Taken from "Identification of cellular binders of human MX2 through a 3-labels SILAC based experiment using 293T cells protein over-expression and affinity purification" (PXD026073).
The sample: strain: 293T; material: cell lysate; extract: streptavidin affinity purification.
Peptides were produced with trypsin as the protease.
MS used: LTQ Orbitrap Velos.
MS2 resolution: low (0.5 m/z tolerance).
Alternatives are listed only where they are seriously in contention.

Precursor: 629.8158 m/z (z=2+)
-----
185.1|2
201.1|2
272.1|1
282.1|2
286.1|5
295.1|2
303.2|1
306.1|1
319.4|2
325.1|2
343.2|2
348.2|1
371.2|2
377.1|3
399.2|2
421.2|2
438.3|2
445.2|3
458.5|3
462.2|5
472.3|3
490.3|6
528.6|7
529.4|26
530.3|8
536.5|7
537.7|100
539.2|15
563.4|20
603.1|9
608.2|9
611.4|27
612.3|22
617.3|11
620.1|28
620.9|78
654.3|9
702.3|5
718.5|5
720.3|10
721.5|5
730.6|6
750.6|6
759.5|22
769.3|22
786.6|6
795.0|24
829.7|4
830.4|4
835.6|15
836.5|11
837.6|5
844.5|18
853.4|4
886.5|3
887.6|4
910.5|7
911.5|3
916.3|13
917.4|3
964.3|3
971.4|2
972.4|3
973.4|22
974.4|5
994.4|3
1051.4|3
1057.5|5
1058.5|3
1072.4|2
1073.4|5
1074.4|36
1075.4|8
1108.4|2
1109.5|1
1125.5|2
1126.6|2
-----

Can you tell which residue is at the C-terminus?
Lysine, symbol K.

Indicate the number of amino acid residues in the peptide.
The peptide is 12 residues long.

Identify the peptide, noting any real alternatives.
AITGFDDPFSGK[Label:2H(4)]
How sure: almost certain

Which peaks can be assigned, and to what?
mz,ion
185.1,b2
286.1,b3
295.1,y3
325.1,b4-H2O
343.2,b4
462.2,a5
472.3,b5-H2O
490.3,b5
537.7,y10(2+)
539.2,y5
620.9,precursor-H2O(2+)
654.3,y6
702.3,b7-H2O
720.3,b7
721.5,b7 13C
769.3,y7
916.3,y8
917.4,y8 13C
964.3,b9
973.4,y9
974.4,y9 13C
1051.4,b10
1057.5,y10-NH3
1058.5,y10-NH3 13C
1074.4,y10
1075.4,y10 13C
1108.4,b11
1109.5,b11 13C

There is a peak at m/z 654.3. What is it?
At m/z 654.3 the ion is y6, which denotes the last 6 residues (DPFSGK), charge 1+.

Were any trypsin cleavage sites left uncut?
No missed cleavages.

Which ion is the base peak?
Peak at m/z 537.7, assigned y10(2+): the last 10 residues (TGFDDPFSGK), charge 2+.